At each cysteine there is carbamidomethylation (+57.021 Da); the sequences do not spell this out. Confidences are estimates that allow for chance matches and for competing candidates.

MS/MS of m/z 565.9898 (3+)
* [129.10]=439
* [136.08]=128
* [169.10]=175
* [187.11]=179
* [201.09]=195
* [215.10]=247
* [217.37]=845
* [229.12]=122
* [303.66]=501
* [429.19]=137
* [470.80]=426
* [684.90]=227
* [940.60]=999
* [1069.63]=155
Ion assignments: 940.60 -> y(8), 470.80 -> y(8)^2, 1069.63 -> y(9), 684.90 -> y(12)^2, 215.10 -> b(2), 187.11 -> a(2), 169.10 -> int(PA), 201.09 -> int(AE), 229.12 -> int(DL)
Best hit: VDLAEVEPAKEIVKR (90%)
Modified residues: none; Formula: C75H130N20O24; Theoretical neutral mass: 1694.9567 Da; Mass error: -5.4 ppm; Share of listed intensity explained: 57%; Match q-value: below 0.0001; Source protein: Glutamate synthase large subunit (gltB, A0AAX1K0V6); Location: 837-851

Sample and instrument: Origin (species): Streptococcus mutans serotype C. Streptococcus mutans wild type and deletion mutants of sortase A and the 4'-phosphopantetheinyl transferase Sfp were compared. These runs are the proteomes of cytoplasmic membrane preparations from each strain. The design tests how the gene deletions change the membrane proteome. Experimental condition: material: cytoplasmic membrane; medium: Terleckyj defined medium; genotype: wild type. The enzyme used for digestion was trypsin. The mass spectrometer used for acquisition was Q Exactive HF.